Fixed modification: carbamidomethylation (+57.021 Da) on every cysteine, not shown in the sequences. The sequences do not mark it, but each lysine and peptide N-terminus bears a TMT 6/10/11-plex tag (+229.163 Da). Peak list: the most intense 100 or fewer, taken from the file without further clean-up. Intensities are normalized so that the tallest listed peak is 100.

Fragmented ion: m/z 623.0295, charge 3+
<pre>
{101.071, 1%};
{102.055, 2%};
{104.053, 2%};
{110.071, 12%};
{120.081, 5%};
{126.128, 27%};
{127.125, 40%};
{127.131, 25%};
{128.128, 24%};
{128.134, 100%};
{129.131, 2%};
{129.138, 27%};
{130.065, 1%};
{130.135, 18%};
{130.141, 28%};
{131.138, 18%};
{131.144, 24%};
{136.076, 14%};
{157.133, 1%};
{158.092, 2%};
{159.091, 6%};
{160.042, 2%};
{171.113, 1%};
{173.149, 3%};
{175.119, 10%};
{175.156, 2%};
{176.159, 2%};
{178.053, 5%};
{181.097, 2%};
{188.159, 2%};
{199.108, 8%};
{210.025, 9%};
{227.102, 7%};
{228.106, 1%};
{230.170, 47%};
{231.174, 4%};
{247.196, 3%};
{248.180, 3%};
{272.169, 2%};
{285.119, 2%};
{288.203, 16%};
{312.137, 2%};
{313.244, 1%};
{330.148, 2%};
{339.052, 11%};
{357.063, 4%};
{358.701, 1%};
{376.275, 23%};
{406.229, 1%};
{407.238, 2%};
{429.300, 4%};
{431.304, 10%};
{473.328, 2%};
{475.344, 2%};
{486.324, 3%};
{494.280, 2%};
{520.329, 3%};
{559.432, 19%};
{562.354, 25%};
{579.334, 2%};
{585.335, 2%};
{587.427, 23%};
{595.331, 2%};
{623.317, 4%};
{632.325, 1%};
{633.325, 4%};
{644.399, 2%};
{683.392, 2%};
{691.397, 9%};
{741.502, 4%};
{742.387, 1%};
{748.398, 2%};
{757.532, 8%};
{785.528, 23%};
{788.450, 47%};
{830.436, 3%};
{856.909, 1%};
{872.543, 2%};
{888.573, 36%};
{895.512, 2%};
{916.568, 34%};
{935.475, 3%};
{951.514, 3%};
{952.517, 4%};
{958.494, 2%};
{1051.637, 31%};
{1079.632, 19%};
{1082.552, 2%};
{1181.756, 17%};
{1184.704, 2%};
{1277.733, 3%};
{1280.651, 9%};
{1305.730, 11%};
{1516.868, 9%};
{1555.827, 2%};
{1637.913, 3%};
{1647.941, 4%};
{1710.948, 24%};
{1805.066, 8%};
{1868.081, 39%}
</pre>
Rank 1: KPTMYPEWK - 0.99
Precursor mass error: -0.8 ppm | Intensity explained: 71% | Source protein: Protein kinase C delta type (PRKCD, Q05655)
Fragment assignments:
102.06	immonium E
104.05	immonium M
126.13	tag reporter
127.13	tag reporter
127.13	tag reporter
128.13	tag reporter
128.13	tag reporter
129.13	tag reporter
129.14	tag reporter
130.14	tag reporter
130.14	tag reporter
131.14	tag reporter
131.14	tag reporter
136.08	immonium Y
159.09	immonium W
230.17	whole tag
231.17	whole tag iso1
312.14	int. PTM-H2O
330.15	int. PTM
376.28	y1+
559.43	a1+
562.35	y2+
587.43	b1+
691.40	y3+
757.53	a3+
785.53	b3+
788.45	y4+
888.57	a4+
916.57	b4+
951.51	y5+
952.52	y5+ iso1
1051.64	a5+
1079.63	b5+
1082.55	y6+
1277.73	a7+
1280.65	y8+
1305.73	b7+

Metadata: The biological source of the sample is Homo sapiens. Pilot study mapping proteome and phosphoproteome changes in Barrett's esophagus lesions versus paired adjacent normal squamous tissue and biopsies from non-Barrett's patients. Two cohorts of ten biopsies each (discovery, deeply fractionated; validation, shallow) were TMT-multiplexed, with phosphopeptide enrichment. Sample conditions: material: esophageal biopsy; multiplexed: Barrett's esophagus, paired adjacent normal and non-Barrett's control biopsies. Peptides were produced with trypsin as the protease. Spectra from Q Exactive HF-X. Note that fragments of known charge are reported as if singly charged.